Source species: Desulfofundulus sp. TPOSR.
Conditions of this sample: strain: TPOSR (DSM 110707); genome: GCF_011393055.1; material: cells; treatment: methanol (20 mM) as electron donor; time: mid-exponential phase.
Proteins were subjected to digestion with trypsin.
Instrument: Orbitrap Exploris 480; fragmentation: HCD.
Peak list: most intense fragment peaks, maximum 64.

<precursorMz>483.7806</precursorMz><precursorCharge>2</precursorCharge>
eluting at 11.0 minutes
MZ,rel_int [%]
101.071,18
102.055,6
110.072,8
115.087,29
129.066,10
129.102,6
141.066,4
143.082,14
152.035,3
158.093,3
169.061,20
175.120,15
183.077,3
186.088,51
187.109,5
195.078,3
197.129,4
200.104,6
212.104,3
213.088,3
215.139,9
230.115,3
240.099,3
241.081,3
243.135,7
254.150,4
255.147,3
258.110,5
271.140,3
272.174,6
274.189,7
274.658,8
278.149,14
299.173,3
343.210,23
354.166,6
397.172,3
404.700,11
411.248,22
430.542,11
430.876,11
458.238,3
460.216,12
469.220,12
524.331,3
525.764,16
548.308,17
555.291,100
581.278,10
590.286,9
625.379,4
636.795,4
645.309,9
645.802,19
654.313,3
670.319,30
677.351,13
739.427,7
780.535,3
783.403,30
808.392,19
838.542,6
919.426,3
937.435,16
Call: GAVNTIVHR (90%)
Mods: none
Cleavages seen: 6 of 8
Observed mass: 965.547 Da
Order not fixed by the main ion series: G1-A2, V7-H8
Assigned peaks: [(411.248, "y3+"), (101.071, "a2+"), (175.120, "y1+"), (129.066, "b2+"), (110.072, "Imm-H"), (739.427, "y6+"), (625.379, "y5+"), (158.093, "y1-NH3+"), (524.331, "y4+")]